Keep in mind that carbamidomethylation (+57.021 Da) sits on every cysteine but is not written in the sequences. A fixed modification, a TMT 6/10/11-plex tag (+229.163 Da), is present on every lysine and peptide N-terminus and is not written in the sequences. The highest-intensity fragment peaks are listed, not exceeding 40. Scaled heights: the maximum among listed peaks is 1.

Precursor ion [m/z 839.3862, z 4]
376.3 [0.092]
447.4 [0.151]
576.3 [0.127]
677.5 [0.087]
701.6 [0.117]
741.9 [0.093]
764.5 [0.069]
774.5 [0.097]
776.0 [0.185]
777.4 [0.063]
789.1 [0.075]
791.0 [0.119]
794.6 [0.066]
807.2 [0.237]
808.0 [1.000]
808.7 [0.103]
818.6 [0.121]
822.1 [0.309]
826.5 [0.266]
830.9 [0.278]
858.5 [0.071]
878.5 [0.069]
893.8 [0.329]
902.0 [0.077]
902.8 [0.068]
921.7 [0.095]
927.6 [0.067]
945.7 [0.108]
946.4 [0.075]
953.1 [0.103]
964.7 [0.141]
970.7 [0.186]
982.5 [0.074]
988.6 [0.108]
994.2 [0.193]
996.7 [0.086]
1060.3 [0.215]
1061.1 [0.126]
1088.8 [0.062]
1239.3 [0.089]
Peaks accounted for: 376.3 is y1 | 447.4 is y2 | 576.3 is y3 | 677.5 is y4 | 764.5 is y5 | 878.5 is y6 | 701.6 is b12^2 | 858.5 is b15^2 | 902.0 is b16^2 | 945.7 is b17^2 | 1060.3 is b19^2 | 1088.8 is b20^2 | 1239.3 is b23^2
Candidate: SPCAGSTSLSHSPGCSSTQGN[Deamidated]GENSTEAK - 0.50 / SPCAGSTSLSHSPGCSSTQ[Deamidated]GNGENSTEAK - 0.10 / another sequence or form - 0.40
The site of the modification is ambiguous.

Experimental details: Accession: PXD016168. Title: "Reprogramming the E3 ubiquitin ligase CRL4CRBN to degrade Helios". The sample was prepared from Homo sapiens. Recorded for this sample: run type: fraction series; strain: Jurkat; material: cells; health: T-cell acute lymphoblastic leukemia cell line; time: 4 hours; tmt channels: vehicle (DMSO) x3, ALV1 1 µM, ALV2 1 µM; fraction: 12. Proteins were cut into peptides with trypsin. Data were collected with CID fragmentation on Orbitrap Fusion Lumos. Expect fragment mass errors of up to 0.5 m/z.